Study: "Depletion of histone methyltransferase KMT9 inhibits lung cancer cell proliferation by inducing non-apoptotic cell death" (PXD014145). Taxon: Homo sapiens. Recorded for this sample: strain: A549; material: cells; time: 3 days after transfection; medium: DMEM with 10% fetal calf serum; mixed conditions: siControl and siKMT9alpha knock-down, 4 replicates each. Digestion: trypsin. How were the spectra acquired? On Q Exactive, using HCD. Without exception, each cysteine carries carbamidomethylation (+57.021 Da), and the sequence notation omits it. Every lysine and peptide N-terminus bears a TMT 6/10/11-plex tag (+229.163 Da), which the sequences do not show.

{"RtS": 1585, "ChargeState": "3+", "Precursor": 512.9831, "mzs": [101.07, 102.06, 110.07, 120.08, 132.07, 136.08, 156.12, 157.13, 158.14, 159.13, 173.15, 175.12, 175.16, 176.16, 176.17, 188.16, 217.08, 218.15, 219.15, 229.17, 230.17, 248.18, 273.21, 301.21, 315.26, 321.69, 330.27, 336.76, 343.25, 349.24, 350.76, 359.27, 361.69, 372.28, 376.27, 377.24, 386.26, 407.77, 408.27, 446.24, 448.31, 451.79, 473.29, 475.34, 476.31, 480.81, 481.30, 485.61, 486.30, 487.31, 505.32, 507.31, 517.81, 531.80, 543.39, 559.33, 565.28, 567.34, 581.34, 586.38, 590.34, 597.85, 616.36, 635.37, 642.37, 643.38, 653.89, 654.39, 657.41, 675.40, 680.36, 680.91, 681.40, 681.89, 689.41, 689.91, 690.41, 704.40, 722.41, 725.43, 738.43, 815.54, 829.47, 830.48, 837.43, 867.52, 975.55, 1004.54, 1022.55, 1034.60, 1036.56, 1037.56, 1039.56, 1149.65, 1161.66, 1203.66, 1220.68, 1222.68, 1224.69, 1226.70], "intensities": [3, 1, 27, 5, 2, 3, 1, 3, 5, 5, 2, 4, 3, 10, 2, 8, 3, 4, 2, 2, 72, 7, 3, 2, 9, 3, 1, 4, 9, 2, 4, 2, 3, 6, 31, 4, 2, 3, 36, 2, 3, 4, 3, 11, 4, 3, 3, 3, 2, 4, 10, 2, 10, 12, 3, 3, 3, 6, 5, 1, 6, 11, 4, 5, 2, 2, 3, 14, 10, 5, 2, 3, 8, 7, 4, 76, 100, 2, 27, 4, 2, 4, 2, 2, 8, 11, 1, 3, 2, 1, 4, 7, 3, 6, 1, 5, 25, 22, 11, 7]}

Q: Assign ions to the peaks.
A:
| m/z | ion |
|---|---|
| 376.27 | y1 +K |
| 475.34 | y2 +V |
| 635.37 | y3 +C |
| 722.41 | y4 +S |
| 837.43 | y5 +D |
| 597.85 | y6++ +K |
| 343.25 | b1 +I |
| 350.76 | b2++ +K |
| 815.54 | b3 +D |
| 408.27 | b3++ |
| 451.79 | b4++ +S |
| 531.80 | b5++ +C |
| 1161.66 | b6 +V |
| 581.34 | b6++ |
| 315.26 | a1 |
| 507.31 | p-NH3+++ |
| 230.17 | whole tag |

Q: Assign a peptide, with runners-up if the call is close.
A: IKDSCVK, 0.99

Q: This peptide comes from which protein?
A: Sorting nexin-5 (SNX5, Q9Y5X3), residues 223 to 229.

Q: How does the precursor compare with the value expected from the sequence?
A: Calculated m/z 512.9844 implies an error of -2.5 ppm.

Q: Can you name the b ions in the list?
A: b1, b2, b3, b4, b5 and b6.

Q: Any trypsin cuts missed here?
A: The enzyme failed to cut after K2, giving a count of 1.